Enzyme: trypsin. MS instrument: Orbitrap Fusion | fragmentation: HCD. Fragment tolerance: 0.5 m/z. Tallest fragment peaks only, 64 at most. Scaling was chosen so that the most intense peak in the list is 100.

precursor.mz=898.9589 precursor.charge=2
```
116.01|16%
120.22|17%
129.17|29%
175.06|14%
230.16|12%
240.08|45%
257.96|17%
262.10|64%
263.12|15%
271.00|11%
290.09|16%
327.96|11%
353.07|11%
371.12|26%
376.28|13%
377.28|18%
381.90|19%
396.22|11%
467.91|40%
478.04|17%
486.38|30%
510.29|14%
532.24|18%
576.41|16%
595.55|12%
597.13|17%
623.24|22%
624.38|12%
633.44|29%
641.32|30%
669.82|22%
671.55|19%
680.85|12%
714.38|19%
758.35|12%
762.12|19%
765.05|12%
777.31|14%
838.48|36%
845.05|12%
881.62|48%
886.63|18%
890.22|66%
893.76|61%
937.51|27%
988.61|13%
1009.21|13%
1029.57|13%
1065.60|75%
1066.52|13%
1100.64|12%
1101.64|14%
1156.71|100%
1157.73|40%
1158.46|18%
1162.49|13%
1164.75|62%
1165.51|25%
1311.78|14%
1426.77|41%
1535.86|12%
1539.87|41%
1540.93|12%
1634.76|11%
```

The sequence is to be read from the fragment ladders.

Converting the precursor at m/z 898.9589 (2+) to neutral mass gives 1795.903 Da.

Beginning at water plus a proton (19.018), read the y ions from the C-terminus:
y1 175.06: +156.04 = R
y2 262.10: +87.04 = S
y3 377.28: +115.18 = D
y(n) 838.48: +461.20 = an unassigned stretch
y(n) 937.51: +99.03 = V
y(n) 1065.60: +128.09 = K/Q
y(n) 1164.75: +99.15 = V
y(n) 1311.78: +147.03 = F
y(n) 1426.77: +114.99 = D
y(n) 1539.87: +113.10 = L/I
From the last y ion to the intact peptide (MH+): 257.04 = a gap, perhaps A + W, or C(+57.02) + P, or E + K/Q, or R + T

Start at 1.007 (a proton) and follow the b series from the N-terminus:
b(n) 486.38: +485.37 = an unassigned stretch
b(n) 633.44: +147.06 = F
b(n) 1535.86: +902.42 = an unassigned stretch
Whole peptide (MH+, less water) minus the last b ion: 243.04 = a gap, perhaps D + K/Q, or E + N, or G + W, or R + S

Reading, N- to C-terminus: [257.04 Da]LDFV(K/Q)V[461.20 Da]DSR (unresolved stretches are given as masses). Leu and Ile weigh the same, so both are written L.

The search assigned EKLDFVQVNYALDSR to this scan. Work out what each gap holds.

257.04: EK, 257.138 by calculation
461.20: NYAL, 461.227 by calculation
Total: 1795.910 Da calculated, 1795.903 Da from the precursor.

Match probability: 99%
Ion assignments: {"y9": 1065.60, "precursor-H2O^2": 890.22, "y2": 262.10, "y10": 1164.75, "y12": 1426.77, "y13": 1539.87, "y7": 838.48, "b4": 486.38, "b5": 633.44, "y8": 937.51, "y3": 377.28, "immonium F": 120.22, "y1": 175.06, "y11": 1311.78, "y9 M+1": 1066.52, "b13": 1535.86, "y13 M+1": 1540.93, "a2": 230.16}